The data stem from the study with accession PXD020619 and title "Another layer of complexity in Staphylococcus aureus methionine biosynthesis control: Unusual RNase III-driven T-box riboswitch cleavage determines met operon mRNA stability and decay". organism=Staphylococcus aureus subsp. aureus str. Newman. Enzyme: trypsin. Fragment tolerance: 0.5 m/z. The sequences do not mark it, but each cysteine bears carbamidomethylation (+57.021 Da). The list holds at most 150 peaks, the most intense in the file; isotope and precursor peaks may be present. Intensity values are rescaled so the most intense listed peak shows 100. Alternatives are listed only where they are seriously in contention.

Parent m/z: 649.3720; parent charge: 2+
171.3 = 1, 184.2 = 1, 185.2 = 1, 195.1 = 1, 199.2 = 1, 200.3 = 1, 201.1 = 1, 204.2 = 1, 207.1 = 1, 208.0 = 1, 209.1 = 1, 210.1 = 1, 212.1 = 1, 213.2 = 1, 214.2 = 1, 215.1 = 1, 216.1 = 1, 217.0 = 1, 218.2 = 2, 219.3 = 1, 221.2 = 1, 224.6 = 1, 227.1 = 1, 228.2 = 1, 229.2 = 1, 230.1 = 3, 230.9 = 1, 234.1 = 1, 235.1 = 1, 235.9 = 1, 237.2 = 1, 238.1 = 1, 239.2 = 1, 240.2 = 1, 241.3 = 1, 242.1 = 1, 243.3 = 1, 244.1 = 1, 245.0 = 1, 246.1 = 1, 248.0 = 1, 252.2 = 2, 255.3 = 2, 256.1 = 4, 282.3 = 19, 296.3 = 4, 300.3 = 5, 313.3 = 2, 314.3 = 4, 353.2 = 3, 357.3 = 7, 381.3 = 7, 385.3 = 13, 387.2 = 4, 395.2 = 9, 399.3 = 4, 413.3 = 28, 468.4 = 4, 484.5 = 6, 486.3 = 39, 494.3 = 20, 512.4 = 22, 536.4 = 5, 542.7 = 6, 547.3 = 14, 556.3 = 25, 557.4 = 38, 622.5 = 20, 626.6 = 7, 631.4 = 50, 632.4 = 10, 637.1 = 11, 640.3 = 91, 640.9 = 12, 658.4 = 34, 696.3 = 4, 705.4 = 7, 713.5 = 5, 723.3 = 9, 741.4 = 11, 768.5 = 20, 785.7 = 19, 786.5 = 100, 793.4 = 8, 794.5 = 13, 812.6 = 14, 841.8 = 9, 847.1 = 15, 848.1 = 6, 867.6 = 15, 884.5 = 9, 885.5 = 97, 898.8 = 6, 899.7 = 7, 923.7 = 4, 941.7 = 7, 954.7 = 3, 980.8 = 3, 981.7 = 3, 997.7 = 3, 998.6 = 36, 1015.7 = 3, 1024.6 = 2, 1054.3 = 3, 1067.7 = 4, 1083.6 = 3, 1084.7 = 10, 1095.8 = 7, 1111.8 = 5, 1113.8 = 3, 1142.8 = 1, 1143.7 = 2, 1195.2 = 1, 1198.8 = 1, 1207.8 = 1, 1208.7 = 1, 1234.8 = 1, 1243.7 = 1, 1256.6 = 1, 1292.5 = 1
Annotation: 256.1: y2, 282.3: b3-H2O, 300.3: b3, 357.3: y3, 385.3: a4, 395.2: b4-H2O, 413.3: b4, 484.5: a5, 486.3: y4, 494.3: b5-H2O, 512.4: b5, 547.3: y10-H2O++, 556.3: y10++, 557.4: y5, 622.5: b6-H2O, 640.3: precursor-H2O++, 658.4: y6, 713.5: a7, 741.4: b7, 768.5: y7-H2O, 786.5: y7, 794.5: b8-H2O, 812.6: b8, 867.6: y8-H2O, 885.5: y8, 941.7: b9, 981.7: y9-NH3, 998.6: y9, 1024.6: b10-H2O, 1095.8: b11-H2O, 1111.8: y10, 1113.8: b11
Match: VSIIVQTAETAR(+10.01) - 0.99
Formula: C49[13C]6H98N12[15N]4O19 | Backbone bonds with an ion: 10 of 11 | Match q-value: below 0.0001 | Measured neutral mass: 1296.729 Da | Order not shown by the fragments: V1-S2